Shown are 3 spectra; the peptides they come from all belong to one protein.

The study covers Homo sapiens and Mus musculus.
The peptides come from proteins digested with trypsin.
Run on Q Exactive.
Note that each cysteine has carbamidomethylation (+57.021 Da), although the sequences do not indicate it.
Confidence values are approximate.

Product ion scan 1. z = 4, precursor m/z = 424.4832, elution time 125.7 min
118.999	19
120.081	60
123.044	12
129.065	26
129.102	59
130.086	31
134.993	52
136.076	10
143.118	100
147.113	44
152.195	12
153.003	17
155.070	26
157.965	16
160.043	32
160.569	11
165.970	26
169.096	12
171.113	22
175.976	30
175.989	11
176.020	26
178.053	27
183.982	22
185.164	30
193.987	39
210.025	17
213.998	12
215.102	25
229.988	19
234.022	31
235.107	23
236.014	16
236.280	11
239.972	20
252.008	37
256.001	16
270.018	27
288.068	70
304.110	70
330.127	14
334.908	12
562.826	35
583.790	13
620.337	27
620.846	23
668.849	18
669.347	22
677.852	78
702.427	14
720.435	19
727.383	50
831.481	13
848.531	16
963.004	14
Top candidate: AGLVDDFEKKFNALK
Assignment confidence: secure, 99%
Other contenders: n/a
Interpreted peaks: 147.113 is y1; 720.435 is y6; 848.531 is y7; 562.826 is y9(2+); 620.337 is y10(2+); 677.852 is y11(2+); 727.383 is y12(2+); 129.065 is b2; 129.102 is y1-H2O; 130.086 is y1-NH3; 668.849 is y11-H2O(2+); 330.127 is internal-VDD; 120.081 is imm F; 669.347 is y11-H2O(2+) M+1

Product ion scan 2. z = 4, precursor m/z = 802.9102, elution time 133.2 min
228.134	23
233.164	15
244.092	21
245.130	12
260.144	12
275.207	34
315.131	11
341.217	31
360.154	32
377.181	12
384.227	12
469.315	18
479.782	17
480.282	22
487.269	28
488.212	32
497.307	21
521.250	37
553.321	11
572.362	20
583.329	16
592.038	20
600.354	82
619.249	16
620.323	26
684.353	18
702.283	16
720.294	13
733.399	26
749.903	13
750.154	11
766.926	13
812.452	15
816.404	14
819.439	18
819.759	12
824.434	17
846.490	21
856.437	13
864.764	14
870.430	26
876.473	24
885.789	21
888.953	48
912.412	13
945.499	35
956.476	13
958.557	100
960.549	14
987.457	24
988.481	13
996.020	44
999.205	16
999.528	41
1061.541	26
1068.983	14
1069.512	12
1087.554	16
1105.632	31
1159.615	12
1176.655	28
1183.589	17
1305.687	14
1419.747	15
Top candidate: MKNLIPFDQMTIEDLNEAFPETKLDKK
Assignment confidence: secure, 99%
Other contenders: n/a
Interpreted peaks: 275.207 is y2; 958.557 is y8; 479.782 is y8(2+); 1105.632 is y9; 553.321 is y9(2+); 1176.655 is y10; 1419.747 is y12; 766.926 is y13(2+); 824.434 is y14(2+); 888.953 is y15(2+); 945.499 is y16(2+); 996.020 is y17(2+); 1061.541 is y18(2+); 870.430 is y22(3+); 260.144 is b2; 487.269 is b4; 600.354 is b5; 1087.554 is b9; 583.329 is b5-NH3; 572.362 is a5; 228.134 is internal-NL; 244.092 is internal-DQ; 245.130 is internal-PF; 315.131 is internal-NEA; 341.217 is internal-NLI; 360.154 is internal-PFD; 469.315 is internal-KNLI; 488.212 is internal-PFDQ; 684.353 is internal-PETKLD

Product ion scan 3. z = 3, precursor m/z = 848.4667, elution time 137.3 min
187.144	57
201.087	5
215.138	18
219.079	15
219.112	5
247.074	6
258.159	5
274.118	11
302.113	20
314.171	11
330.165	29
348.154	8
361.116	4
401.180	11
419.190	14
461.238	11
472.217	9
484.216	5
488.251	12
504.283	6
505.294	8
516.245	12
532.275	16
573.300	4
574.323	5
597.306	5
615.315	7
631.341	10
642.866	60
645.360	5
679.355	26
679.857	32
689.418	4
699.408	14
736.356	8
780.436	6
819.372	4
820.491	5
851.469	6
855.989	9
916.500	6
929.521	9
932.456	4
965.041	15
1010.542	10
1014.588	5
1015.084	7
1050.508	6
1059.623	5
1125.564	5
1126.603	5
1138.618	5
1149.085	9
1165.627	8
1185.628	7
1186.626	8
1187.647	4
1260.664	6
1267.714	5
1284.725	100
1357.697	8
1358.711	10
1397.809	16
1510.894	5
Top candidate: TIDWVAFAEIIPQNQKAIASSLK
Assignment confidence: secure, 99%
Other contenders: n/a
Interpreted peaks: 505.294 is y5; 689.418 is y7; 1059.623 is y10; 1284.725 is y12; 642.866 is y12(2+); 1397.809 is y13; 699.408 is y13(2+); 1510.894 is y14; 855.989 is y16(2+); 929.521 is y17(2+); 965.041 is y18(2+); 215.138 is b2; 330.165 is b3; 516.245 is b4; 615.315 is b5; 597.306 is b5-H2O; 187.144 is a2; 488.251 is a4; 201.087 is internal-AE; 219.112 is internal-AF; 274.118 is internal-DW-CO; 302.113 is internal-DW; 314.171 is internal-AEI; 348.154 is internal-FAE; 401.180 is internal-DWV; 419.190 is internal-AFAE; 461.238 is internal-FAEI; 472.217 is internal-DWVA

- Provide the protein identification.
  ATP synthase peripheral stalk subunit d, mitochondrial (ATP5PD, O75947, Homo sapiens).

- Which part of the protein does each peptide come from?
  TIDWVAFAEIIPQNQKAIASSLK (10-32), AGLVDDFEKKFNALK (64-78), MKNLIPFDQMTIEDLNEAFPETKLDKK (122-148).

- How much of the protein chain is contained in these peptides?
  The peptides cover 65 of the 161 residues, i.e. 40%.